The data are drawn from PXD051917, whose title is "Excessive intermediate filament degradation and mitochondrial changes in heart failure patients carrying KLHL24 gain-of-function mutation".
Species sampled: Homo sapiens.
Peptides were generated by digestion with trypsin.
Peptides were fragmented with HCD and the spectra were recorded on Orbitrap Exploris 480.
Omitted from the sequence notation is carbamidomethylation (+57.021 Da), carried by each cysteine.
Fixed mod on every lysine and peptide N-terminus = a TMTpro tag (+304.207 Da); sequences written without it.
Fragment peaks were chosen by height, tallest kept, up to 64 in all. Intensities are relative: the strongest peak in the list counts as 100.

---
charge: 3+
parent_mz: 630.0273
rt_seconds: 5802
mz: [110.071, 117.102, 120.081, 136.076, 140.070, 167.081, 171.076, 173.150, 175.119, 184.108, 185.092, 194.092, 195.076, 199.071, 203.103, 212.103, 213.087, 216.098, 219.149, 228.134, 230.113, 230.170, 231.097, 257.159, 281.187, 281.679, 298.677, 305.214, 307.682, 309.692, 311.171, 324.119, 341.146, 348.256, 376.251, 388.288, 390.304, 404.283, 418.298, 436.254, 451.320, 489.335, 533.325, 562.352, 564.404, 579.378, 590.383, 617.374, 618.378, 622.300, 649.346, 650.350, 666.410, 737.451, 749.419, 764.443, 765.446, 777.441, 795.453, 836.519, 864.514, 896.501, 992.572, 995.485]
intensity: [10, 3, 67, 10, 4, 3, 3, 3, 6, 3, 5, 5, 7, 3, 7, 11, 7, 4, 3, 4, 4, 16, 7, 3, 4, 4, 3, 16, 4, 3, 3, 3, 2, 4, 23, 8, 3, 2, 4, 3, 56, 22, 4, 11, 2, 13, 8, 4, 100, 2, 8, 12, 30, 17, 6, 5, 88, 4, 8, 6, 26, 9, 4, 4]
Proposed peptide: ALEFVQTESQK
Reliability: 0.99
Lower-ranked matches: none close
PTMs: only the fixed ones | Chemical formula: C72[13C]14H140N16[15N]4O26 | Monoisotopic mass: 1887.0599 Da | Cleavages seen: 10 of 10 | Precursor neutral mass: 1887.060 Da | Residues the ladder does not order: none
Annotation: F immonium at 120.081 | int. TE-CO at 203.103 | int. QT-H2O at 212.103 | int. TE-H2O at 213.087 | int. SQ at 216.098 | int. VQ at 228.134 | int. QT at 230.113 | int. TE at 231.097 | y2-NH3++ at 281.679 | intact tag at 305.214 | a1 at 348.256 | b1 at 376.251 | y1 at 451.320 | b2 at 489.335 | y2-NH3 at 562.352 | y2 at 579.378 | a3 at 590.383 | b3 at 618.378 | y3 at 666.410 | a4 at 737.451 | b4 at 765.446 | y4-H2O at 777.441 | y4 at 795.453 | a5 at 836.519 | b5 at 864.514 | y5 at 896.501 | b6 at 992.572